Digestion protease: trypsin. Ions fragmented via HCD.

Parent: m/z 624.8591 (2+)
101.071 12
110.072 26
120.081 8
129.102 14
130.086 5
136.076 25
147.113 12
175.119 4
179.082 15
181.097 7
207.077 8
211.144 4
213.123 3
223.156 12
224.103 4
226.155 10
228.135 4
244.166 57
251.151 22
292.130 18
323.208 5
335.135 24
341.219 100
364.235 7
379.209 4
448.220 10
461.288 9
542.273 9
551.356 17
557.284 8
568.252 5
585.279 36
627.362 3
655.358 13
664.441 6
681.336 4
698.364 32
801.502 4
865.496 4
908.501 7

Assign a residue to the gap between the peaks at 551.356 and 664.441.
The two peaks differ by 113.085; this matches leucine or isoleucine (L/I), residue mass 113.084.

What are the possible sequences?
(+43.01)-YQIHIPLPPK
P(correct): 99%

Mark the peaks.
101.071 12 imm(Q)
110.072 26 imm(H)
120.081 8 ?
129.102 14 y1-H2O
130.086 5 y1-NH3
136.076 25 imm(Y)
147.113 12 y1
175.119 4 ?
179.082 15 a1
181.097 7 ?
207.077 8 b1
211.144 4 int. IP
213.123 3 ?
223.156 12 int. IH-CO
224.103 4 ?
226.155 10 y2-H2O
228.135 4 ?
244.166 57 y2
251.151 22 int. IH
292.130 18 ?
323.208 5 y3-H2O
335.135 24 b2
341.219 100 y3
364.235 7 int. IHI
379.209 4 int. QIH
448.220 10 b3
461.288 9 int. IHIP
542.273 9 ?
551.356 17 y5
557.284 8 a4
568.252 5 b4-NH3
585.279 36 b4
627.362 3 ?
655.358 13 ?
664.441 6 y6
681.336 4 b5-NH3
698.364 32 b5
801.502 4 y7
865.496 4 ?
908.501 7 b7

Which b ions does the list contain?
b1, b2, b3, b4, b5 and b7.

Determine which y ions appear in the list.
y1, y2, y3, y5, y6 and y7.

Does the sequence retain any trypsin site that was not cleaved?
Zero.

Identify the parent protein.
26S proteasome regulatory subunit 7 (PSMC2, P35998), residues 147 to 156.